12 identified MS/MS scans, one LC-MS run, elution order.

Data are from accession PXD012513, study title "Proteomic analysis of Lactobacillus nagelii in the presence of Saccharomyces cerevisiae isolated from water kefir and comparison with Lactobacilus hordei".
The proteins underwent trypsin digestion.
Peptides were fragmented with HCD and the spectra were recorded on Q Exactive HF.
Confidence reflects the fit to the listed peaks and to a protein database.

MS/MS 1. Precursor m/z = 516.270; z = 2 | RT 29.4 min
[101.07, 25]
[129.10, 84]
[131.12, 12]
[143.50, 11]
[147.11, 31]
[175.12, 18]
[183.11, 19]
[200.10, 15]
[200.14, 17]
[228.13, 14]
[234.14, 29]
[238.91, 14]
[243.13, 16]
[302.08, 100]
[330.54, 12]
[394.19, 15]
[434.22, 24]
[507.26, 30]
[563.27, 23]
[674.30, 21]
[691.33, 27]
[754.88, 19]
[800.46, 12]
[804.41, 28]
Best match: QVIQEAESK (99%)
Theoretical neutral mass: 1030.5295 Da; Backbone bonds with an ion: 6 of 8
Peak annotations: a1+ = 101.07 | y1-H2O+ = 129.10 | y1+ = 147.11 | a2+ = 200.14 | b2+ = 228.13 | y2+ = 234.14 | y4+ = 434.22 | precursor-H2O++ = 507.26 | y5+ = 563.27 | y6-NH3+ = 674.30 | y6+ = 691.33 | y7+ = 804.41

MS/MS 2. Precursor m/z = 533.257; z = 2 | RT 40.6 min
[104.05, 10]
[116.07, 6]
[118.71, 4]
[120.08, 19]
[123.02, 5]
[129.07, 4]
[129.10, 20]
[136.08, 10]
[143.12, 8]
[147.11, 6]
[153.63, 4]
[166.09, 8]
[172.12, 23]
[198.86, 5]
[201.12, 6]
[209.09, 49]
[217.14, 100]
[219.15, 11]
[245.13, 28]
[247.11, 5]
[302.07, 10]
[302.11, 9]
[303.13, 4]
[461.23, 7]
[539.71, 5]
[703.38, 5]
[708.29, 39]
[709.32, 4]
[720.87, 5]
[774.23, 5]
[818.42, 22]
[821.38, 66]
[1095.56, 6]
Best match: MIISC[+57.0215]ANEK (98%)
Theoretical neutral mass: 1064.4995 Da; Backbone bonds with an ion: 4 of 8
Peak annotations: Imm-M = 104.05 | y1-H2O+ = 129.10 | y1+ = 147.11 | internal IS = 201.12 | a2+ = 217.14 | b2+ = 245.13 | y4+ = 461.23 | y6+ = 708.29 | y7+ = 821.38

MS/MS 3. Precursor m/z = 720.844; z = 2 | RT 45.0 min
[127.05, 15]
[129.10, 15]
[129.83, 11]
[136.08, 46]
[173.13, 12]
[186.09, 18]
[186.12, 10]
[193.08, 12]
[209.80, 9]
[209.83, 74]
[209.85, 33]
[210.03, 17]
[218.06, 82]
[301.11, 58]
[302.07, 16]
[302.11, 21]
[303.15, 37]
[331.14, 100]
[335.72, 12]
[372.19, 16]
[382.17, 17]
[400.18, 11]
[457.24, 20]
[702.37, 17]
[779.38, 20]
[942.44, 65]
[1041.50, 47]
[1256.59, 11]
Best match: GQDVVYNC[+57.0215]TASVK (90%)
Theoretical neutral mass: 1439.6715 Da; Backbone bonds with an ion: 5 of 12
Peak annotations: y1-H2O+ = 129.10 | Imm-Y = 136.08 | b2+ = 186.09 | b3+ = 301.11 | a4+ = 372.19 | b4-H2O+ = 382.17 | b4+ = 400.18 | y7+ = 779.38 | y8+ = 942.44 | y9+ = 1041.50

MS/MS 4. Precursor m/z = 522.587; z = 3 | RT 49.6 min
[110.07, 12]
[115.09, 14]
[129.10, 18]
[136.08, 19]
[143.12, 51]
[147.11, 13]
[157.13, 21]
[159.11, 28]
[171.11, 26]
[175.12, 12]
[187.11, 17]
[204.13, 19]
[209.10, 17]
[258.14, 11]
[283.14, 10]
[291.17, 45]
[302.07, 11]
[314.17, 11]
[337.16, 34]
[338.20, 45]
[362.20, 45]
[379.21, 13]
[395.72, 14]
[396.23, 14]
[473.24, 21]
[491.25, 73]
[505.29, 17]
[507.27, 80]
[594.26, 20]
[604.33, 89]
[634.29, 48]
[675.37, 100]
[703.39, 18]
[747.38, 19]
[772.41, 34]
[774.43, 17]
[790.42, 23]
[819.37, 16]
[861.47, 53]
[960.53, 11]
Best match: THPNSGPQIGSWER (90%)
Theoretical neutral mass: 1564.7383 Da; Backbone bonds with an ion: 4 of 13
Peak annotations: Imm-H = 110.07 | y1+ = 175.12 | b6+ = 594.26 | y5+ = 634.29 | y6+ = 747.38 | b8+ = 819.37

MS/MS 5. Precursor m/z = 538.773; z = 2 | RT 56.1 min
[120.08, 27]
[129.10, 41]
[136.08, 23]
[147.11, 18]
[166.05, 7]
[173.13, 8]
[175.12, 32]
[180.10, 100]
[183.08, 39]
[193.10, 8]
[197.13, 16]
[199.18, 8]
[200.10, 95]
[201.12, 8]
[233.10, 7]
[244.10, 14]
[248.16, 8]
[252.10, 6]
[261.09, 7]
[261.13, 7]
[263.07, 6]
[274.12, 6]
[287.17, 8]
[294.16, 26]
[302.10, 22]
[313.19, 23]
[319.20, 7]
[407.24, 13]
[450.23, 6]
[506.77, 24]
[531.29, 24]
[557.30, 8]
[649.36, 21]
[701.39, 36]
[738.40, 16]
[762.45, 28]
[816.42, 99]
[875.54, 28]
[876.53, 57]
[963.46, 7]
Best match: LM[+15.9949]DGINLER (99%)
Theoretical neutral mass: 1075.5332 Da; Backbone bonds with an ion: 5 of 8
Peak annotations: y1+ = 175.12 | b2-CH4SO+ = 197.13 | b2+ = 261.13 | precursor-CH4SO++ = 506.77 | y4+ = 531.29 | y6+ = 701.39 | y7+ = 816.42 | y8+ = 963.46

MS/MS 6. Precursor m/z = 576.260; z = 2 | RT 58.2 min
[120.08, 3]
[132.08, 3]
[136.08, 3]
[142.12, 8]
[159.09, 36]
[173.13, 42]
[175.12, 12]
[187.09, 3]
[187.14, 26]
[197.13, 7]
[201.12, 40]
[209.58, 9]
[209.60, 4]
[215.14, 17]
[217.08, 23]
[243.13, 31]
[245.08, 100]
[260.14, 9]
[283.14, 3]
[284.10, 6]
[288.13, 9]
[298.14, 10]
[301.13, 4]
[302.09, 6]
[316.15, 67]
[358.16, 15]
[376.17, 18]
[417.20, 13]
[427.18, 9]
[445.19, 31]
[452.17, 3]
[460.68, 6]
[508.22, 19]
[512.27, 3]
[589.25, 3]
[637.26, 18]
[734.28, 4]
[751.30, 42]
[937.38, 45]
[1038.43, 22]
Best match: ITWNESMDR (99%)
Theoretical neutral mass: 1150.5077 Da; Backbone bonds with an ion: 6 of 8
Peak annotations: Imm-W = 159.09 | y1+ = 175.12 | a2+ = 187.14 | b2-H2O+ = 197.13 | b2+ = 215.14 | y7-NH3++ = 460.68 | y4+ = 508.22 | y5+ = 637.26 | y6-NH3+ = 734.28 | y6+ = 751.30 | y7+ = 937.38 | y8+ = 1038.43

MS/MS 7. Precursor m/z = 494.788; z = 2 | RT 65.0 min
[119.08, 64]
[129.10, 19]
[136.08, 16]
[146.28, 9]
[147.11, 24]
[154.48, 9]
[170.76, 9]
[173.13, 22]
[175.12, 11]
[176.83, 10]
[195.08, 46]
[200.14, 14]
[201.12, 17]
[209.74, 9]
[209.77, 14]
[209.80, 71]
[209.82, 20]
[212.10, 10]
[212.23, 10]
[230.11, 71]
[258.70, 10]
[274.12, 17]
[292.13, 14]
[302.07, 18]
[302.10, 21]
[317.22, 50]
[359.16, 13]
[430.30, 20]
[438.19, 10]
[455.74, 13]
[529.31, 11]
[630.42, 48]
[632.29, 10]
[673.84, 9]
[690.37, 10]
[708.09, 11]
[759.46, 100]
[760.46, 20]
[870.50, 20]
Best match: TQESILGIK (99%)
Theoretical neutral mass: 987.5601 Da; Backbone bonds with an ion: 5 of 8
Peak annotations: y1-H2O+ = 129.10 | y1+ = 147.11 | b2-H2O+ = 212.10 | b2+ = 230.11 | y3+ = 317.22 | b3+ = 359.16 | y4+ = 430.30 | y6+ = 630.42 | y7+ = 759.46 | y8-NH3+ = 870.50

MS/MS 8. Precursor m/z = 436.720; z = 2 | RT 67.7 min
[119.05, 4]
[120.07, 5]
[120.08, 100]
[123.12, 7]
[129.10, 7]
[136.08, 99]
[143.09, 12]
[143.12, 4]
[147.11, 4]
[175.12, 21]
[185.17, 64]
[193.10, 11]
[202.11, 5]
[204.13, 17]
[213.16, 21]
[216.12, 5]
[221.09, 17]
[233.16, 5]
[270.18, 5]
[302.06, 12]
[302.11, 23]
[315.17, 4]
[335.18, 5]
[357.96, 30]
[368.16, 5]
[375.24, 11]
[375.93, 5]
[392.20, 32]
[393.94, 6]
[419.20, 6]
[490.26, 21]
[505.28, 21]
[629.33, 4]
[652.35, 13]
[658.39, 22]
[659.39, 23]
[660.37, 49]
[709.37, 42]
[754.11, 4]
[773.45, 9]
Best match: YGFIGMGK (99%)
Theoretical neutral mass: 871.4262 Da; Backbone bonds with an ion: 7 of 7
Peak annotations: Imm-F = 120.08 | y1-H2O+ = 129.10 | Imm-Y = 136.08 | y1+ = 147.11 | a2+ = 193.10 | y2+ = 204.13 | b2+ = 221.09 | y3+ = 335.18 | b3+ = 368.16 | y4+ = 392.20 | y5+ = 505.28 | y6+ = 652.35 | y7+ = 709.37

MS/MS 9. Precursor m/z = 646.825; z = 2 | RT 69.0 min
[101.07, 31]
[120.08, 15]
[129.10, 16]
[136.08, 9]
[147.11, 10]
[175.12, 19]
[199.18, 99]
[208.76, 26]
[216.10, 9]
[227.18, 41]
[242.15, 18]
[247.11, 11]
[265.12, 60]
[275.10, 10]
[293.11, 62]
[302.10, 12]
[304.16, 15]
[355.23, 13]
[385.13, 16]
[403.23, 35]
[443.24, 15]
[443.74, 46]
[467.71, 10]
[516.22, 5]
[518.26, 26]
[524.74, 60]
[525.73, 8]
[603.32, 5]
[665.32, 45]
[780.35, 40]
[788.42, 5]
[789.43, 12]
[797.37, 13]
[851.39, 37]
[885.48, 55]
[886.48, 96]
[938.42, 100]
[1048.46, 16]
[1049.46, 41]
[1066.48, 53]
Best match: LLQSADFDVER (99%)
Theoretical neutral mass: 1291.6408 Da; Backbone bonds with an ion: 9 of 10
Peak annotations: Imm-Q = 101.07 | Imm-F = 120.08 | y1+ = 175.12 | a2+ = 199.18 | internal QS = 216.10 | b2+ = 227.18 | internal LQ = 242.15 | y2+ = 304.16 | b3+ = 355.23 | y3+ = 403.23 | y4+ = 518.26 | y9-H2O++ = 524.74 | y5+ = 665.32 | y6+ = 780.35 | y7+ = 851.39 | y8+ = 938.42 | y9-H2O+ = 1048.46 | y9-NH3+ = 1049.46 | y9+ = 1066.48

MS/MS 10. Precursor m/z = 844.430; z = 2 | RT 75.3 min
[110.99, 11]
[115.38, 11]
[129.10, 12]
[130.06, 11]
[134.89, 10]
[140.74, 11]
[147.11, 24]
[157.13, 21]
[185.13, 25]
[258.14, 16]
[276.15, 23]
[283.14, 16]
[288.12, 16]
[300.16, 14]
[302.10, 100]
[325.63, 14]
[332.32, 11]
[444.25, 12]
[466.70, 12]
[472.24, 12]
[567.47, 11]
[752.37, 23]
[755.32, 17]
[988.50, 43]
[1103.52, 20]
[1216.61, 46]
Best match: AITDALDQELARDEK (90%)
Theoretical neutral mass: 1686.8424 Da; Backbone bonds with an ion: 6 of 14
Peak annotations: y1-H2O+ = 129.10 | y1+ = 147.11 | a2+ = 157.13 | b2+ = 185.13 | y2-H2O+ = 258.14 | y2+ = 276.15 | internal TDA = 288.12 | internal DAL = 300.16 | b5+ = 472.24 | y13++ = 752.37 | y8+ = 988.50 | y9+ = 1103.52 | y10+ = 1216.61

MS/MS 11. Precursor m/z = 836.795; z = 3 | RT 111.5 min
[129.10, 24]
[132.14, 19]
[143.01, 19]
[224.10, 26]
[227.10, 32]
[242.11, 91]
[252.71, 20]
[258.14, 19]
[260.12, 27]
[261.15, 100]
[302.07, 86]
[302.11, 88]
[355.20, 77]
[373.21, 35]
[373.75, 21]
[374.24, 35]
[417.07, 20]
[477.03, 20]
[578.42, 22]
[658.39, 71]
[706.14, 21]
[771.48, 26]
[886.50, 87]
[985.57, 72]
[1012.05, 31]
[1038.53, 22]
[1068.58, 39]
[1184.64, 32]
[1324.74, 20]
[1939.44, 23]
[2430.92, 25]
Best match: GTTIIENVAREPEIVDLANVLNK (90%)
Theoretical neutral mass: 2507.3595 Da; Backbone bonds with an ion: 10 of 22
Peak annotations: y1-H2O+ = 129.10 | internal EP = 227.10 | b3-H2O+ = 242.11 | b3+ = 260.12 | y2+ = 261.15 | b4-H2O+ = 355.20 | b4+ = 373.21 | y3+ = 374.24 | y6+ = 658.39 | y7+ = 771.48 | y8+ = 886.50 | y9+ = 985.57 | y18++ = 1012.05 | y19++ = 1068.58 | b11+ = 1184.64 | y12+ = 1324.74

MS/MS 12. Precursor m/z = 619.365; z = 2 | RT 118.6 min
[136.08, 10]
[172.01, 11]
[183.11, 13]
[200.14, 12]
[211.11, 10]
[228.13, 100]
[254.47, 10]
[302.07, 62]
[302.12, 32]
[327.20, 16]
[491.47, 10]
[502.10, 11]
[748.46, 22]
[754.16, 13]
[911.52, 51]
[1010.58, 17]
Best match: INVYFLDLLK (90%)
Theoretical neutral mass: 1236.7118 Da; Backbone bonds with an ion: 3 of 9
Peak annotations: Imm-Y = 136.08 | a2+ = 200.14 | b2-NH3+ = 211.11 | b2+ = 228.13 | b3+ = 327.20 | y6+ = 748.46 | y7+ = 911.52 | y8+ = 1010.58